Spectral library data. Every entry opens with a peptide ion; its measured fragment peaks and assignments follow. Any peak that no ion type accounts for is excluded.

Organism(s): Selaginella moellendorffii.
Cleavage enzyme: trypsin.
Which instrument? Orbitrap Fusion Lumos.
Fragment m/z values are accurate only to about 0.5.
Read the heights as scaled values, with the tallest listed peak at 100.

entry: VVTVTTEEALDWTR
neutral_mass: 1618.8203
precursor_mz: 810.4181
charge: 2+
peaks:
mz=462.35 int=28 = y3,
mz=577.43 int=100 = y4,
mz=578.38 int=19 = y4 isotope,
mz=690.53 int=43 = y5,
mz=691.47 int=10 = y5 isotope,
mz=711.64 int=25 = y12^2+,
mz=730.60 int=12 = b7,
mz=761.56 int=39 = y6,
mz=762.72 int=10 = y6 isotope,
mz=801.73 int=54 = prec-H2O^2+,
mz=841.67 int=16 = b8-H2O,
mz=890.70 int=47 = y7,
mz=891.66 int=20 = y7 isotope,
mz=912.61 int=29 = b9-H2O,
mz=930.69 int=21 = b9,
mz=1019.73 int=40 = y8,
mz=1020.81 int=14 = y8 isotope,
mz=1025.81 int=42 = b10-H2O,
mz=1026.83 int=12 = b10-H2O isotope,
mz=1043.81 int=43 = b10,
mz=1044.76 int=12 = b10 isotope,
mz=1120.75 int=48 = y9,
mz=1121.76 int=14 = y9 isotope,
mz=1158.87 int=31 = b11,
mz=1221.80 int=67 = y10,
mz=1222.85 int=23 = y10 isotope,
mz=1320.96 int=14 = y11,
mz=1344.93 int=15 = b12,
mz=1421.96 int=26 = y12
ID confidence: 0.99

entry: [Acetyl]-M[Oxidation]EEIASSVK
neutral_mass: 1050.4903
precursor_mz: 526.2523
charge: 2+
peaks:
mz=190.12 int=12 = b1,
mz=420.43 int=21 = y4,
mz=491.44 int=22 = y5,
mz=517.51 int=100 = prec-H2O^2+,
mz=632.47 int=22 = b5,
mz=733.62 int=11 = y7,
mz=862.61 int=87 = y8,
mz=863.71 int=42 = y8 isotope
ID confidence: 0.95

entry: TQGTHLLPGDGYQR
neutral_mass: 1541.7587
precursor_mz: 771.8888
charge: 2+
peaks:
mz=523.43 int=27 = y4,
mz=638.47 int=26 = y5 or b6,
mz=657.57 int=8 = y12^2+,
mz=733.62 int=11 = b7-H2O,
mz=751.59 int=59 = b7,
mz=752.66 int=14 = b7 isotope,
mz=763.19 int=32 = prec-H2O^2+,
mz=792.53 int=100 = y7,
mz=793.53 int=28 = y7 isotope,
mz=905.63 int=40 = y8,
mz=906.72 int=15 = y8 isotope,
mz=1018.75 int=15 = y9,
mz=1020.80 int=22 = b10,
mz=1155.84 int=7 = y10
ID confidence: 0.99